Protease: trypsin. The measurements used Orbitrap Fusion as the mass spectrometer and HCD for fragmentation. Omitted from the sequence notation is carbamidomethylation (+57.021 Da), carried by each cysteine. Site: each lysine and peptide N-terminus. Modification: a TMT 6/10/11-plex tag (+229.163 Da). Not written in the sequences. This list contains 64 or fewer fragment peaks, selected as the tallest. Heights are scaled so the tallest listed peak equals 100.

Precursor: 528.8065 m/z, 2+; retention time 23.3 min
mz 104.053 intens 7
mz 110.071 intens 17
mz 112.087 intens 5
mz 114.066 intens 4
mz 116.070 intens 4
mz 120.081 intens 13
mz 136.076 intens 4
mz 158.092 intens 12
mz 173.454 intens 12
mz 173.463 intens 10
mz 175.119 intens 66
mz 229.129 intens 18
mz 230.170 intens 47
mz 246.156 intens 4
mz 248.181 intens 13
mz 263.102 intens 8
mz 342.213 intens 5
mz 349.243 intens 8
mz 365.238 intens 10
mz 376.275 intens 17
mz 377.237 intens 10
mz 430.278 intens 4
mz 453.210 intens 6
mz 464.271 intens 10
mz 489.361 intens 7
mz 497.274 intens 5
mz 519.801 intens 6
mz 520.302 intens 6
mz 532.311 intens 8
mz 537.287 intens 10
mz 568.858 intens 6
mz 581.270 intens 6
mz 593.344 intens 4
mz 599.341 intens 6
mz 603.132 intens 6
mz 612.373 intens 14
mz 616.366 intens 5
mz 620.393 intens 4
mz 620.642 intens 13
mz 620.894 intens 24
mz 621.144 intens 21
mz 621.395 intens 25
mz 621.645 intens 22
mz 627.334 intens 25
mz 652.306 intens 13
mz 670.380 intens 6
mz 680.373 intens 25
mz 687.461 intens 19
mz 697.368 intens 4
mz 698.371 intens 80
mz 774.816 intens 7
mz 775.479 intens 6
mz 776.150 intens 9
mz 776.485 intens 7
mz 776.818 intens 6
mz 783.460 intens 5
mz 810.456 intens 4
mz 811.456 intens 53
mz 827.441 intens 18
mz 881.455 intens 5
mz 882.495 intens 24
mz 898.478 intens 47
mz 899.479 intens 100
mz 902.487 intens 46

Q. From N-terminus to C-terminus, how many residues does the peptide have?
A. The peptide is 7 residues long.

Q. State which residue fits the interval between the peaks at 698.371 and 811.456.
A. The separation is 113.085, consistent with leucine or isoleucine (L/I) at residue mass 113.084.

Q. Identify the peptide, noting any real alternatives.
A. FSYALAR
How sure: confident

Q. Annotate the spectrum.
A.
- 175.119: y(1)
- 246.156: y(2)
- 430.278: y(4)
- 593.344: y(5)
- 680.373: y(6)
- 377.237: b(1)
- 464.271: b(2)
- 627.334: b(3)
- 698.371: b(4)
- 811.456: b(5)
- 882.495: b(6)
- 158.092: y(1)-NH3
- 229.129: y(2)-NH3
- 342.213: y(3)-NH3
- 349.243: a(1)
- 599.341: a(3)
- 670.380: a(4)
- 783.460: a(5)
- 519.801: prec-H2O^2
- 112.087: immonium R-NH3
- 120.081: immonium F
- 136.076: immonium Y
- 230.170: whole tag
- 520.302: prec-H2O^2 M+1

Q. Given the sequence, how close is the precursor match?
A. The error is +1.7 ppm relative to the theoretical m/z of 528.8056.

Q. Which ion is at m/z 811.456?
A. m/z 811.456: b(5), the first 5 residues (FSYAL), charge 1+.